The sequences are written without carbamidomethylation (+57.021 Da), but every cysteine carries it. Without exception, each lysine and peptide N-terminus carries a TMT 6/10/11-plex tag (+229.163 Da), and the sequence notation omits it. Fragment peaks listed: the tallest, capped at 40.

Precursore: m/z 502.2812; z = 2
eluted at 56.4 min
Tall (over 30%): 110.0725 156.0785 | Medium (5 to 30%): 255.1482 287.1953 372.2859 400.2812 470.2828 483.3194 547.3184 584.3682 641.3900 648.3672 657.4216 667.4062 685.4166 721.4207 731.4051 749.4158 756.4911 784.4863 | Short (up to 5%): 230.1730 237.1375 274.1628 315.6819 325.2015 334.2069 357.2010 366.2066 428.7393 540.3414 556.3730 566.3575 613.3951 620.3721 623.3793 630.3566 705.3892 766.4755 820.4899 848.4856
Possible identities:
#1 GLM[Oxidation]TTVH [99%]
Formula: C40[13C]4H75N10[15N]O13S
Calculated monoisotopic mass: 1002.5371 Da
Bond coverage: 6 of 6
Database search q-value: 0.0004
From protein: Glyceraldehyde-3-phosphate dehydrogenase (Dhaf_2781, B8FX86)
Protein's organism: Desulfitobacterium hafniense
Observed mass: 1002.548 Da
Termini: one end was not made by the enzyme
Residues the ladder does not order: none
What each peak is: 110.0725 (imm. H), 156.0785 (y1), 230.1730 (intact tag), 237.1375 (y2-H2O), 255.1482 (y2), 287.1953 (b1), 372.2859 (a2), 400.2812 (b2), 470.2828 (p-CH4SO²⁺), 483.3194 (b3-CH4SO), 547.3184 (b3), 584.3682 (b4-CH4SO), 620.3721 (a4), 630.3566 (b4-H2O), 648.3672 (b4), 685.4166 (b5-CH4SO), 721.4207 (a5), 731.4051 (b5-H2O), 749.4158 (b5), 784.4863 (b6-CH4SO), 820.4899 (a6), 848.4856 (b6)

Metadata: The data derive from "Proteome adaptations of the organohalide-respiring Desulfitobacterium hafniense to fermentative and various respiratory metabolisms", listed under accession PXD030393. The sample material stems from Desulfitobacterium hafniense DCB-2. Sample conditions: strain: DCB-2; material: cells; extract: OFF-Gel peptide fraction; fraction: 10. Enzyme used for proteolysis: trypsin. Setup: Orbitrap Fusion Lumos, HCD.